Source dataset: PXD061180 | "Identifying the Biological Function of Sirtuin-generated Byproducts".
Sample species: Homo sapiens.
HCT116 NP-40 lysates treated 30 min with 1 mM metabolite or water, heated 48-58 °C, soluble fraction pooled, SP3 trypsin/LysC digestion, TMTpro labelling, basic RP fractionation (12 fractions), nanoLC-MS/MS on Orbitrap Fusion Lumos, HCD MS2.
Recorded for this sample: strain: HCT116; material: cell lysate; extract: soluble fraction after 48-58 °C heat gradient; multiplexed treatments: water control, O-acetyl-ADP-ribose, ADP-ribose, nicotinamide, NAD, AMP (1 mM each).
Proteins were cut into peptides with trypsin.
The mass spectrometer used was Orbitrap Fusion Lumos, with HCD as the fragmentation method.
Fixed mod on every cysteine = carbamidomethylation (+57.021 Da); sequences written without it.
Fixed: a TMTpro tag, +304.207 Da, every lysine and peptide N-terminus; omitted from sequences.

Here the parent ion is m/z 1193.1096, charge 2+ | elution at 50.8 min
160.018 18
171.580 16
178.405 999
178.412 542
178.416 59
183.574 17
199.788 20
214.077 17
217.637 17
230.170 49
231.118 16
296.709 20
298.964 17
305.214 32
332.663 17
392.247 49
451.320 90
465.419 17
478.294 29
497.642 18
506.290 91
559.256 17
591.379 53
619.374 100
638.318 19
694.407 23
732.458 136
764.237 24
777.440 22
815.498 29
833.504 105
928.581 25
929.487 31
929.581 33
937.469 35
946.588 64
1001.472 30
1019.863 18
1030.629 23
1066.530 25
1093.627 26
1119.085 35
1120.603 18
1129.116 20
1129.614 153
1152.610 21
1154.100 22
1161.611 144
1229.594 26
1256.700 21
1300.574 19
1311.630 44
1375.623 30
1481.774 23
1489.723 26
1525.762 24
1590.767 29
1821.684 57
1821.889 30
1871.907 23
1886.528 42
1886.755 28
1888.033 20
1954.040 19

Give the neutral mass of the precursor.
The neutral mass is 2384.205 Da, from (m/z − 1.00728) × 2.

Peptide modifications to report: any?
Yes, the peptide bears oxidation on M7 and oxidation on M11.

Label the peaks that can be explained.
| m/z | ion |
|---|---|
| 305.214 | intact tag |
| 392.247 | b1 |
| 451.320 | y1 |
| 478.294 | a2 |
| 506.290 | b2 |
| 591.379 | a3 |
| 619.374 | b3 |
| 694.407 | y3 |
| 732.458 | b4 |
| 777.440 | y4-CH4SO |
| 815.498 | b5-H2O |
| 833.504 | b5 |
| 928.581 | b6-H2O |
| 937.469 | y5-CH4SO |
| 946.588 | b6 |
| 1001.472 | y5 |
| 1093.627 | b7 |
| 1256.700 | b8 |
| 1375.623 | y8-CH4SO |

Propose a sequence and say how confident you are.
  SNILTLM(ox)YQCM(ox)QDK | confident, 99%

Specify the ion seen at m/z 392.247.
For m/z 392.247, the assignment is b1: the first residue (S), charge 1+.

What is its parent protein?
Transportin-1 (TNPO1, Q92973), residues 674 to 687.

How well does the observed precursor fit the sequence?
The calculated m/z comes out at 1193.1090, for an error of +0.5 ppm.

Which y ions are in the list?
y1, y3 and y5.